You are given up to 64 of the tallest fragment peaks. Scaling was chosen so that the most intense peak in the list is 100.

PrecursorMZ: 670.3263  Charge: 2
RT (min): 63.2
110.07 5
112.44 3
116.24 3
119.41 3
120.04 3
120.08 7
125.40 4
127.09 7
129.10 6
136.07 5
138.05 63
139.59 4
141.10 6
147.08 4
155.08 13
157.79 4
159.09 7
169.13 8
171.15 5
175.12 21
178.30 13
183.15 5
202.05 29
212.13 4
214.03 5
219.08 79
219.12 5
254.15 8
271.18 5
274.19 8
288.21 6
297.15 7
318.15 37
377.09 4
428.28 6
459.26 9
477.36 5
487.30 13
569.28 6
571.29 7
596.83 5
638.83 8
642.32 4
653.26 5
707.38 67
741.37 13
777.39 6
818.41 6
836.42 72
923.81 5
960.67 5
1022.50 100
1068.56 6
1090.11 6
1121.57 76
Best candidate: AM(ox)VWEGYNVVR, very high, 99%
Mods: oxidation on M2
Precursor error: -0.8 ppm
Explained intensity: 62%
Bonds covered: 7 of 10
Organism: Homo sapiens
Precursor neutral mass: 1338.638 Da
Peptide ends: one end was not made by the enzyme
Peak labels: 136.07 is Imm-Y; 155.08 is b2-CH4SO; 159.09 is Imm-W; 175.12 is y1; 219.08 is b2; 254.15 is b3-CH4SO; 274.19 is y2; 318.15 is b3; 487.30 is y4; 707.38 is y6; 818.41 is y7-H2O; 836.42 is y7; 1022.50 is y8; 1121.57 is y9

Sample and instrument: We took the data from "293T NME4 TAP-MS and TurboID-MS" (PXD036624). The sample under study is from Homo sapiens. The digestion used trypsin. MS2 spectra: HCD, acquired on Q Exactive HF.